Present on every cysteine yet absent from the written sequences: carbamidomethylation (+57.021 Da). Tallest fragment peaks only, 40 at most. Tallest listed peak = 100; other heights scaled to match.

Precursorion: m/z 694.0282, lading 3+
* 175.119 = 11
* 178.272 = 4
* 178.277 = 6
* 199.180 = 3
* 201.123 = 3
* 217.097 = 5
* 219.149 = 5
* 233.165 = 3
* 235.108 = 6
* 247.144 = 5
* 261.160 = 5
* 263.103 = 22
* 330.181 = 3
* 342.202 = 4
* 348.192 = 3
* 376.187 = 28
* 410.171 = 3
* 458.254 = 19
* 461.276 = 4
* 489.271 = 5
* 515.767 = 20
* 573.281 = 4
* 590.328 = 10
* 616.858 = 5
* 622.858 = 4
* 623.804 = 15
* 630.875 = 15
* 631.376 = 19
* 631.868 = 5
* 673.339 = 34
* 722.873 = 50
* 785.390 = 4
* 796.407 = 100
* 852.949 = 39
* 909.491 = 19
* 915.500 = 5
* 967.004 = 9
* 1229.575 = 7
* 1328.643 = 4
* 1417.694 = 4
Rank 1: FDLLFVVTDDINEIRDR
P(correct): 99%
Also possible: none in contention
Calculated monoisotopic mass: 2079.0637 Da
Mass error: -0.4 ppm
Backbone bonds with an ion: 11 of 16
Neutral mass: 2079.063 Da
Peak labels:
y13^2+: 796.407
y12^2+: 722.873
y14^2+: 852.949
y11^2+: 673.339
b3: 376.187
b2: 263.103
y8^2+: 515.767
y15^2+: 909.491
y7^2+: 458.254
y10^2+: 623.804
y1: 175.119
y16^2+: 967.004
y10-NH3: 1229.575
a2: 235.108
b4: 489.271
internal FV-CO: 219.149
internal LF: 261.160
internal FV: 247.144
y7: 915.500
y11-NH3: 1328.643
internal DLL: 342.202
y6-NH3: 785.390
a4: 461.276
y9^2+: 573.281
internal LF-CO: 233.165
a3: 348.192
internal VT: 201.123

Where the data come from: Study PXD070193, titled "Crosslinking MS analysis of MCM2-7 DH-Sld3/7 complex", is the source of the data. The sample was obtained from Saccharomyces cerevisiae. enzyme=trypsin. Acquired on Orbitrap Fusion Lumos.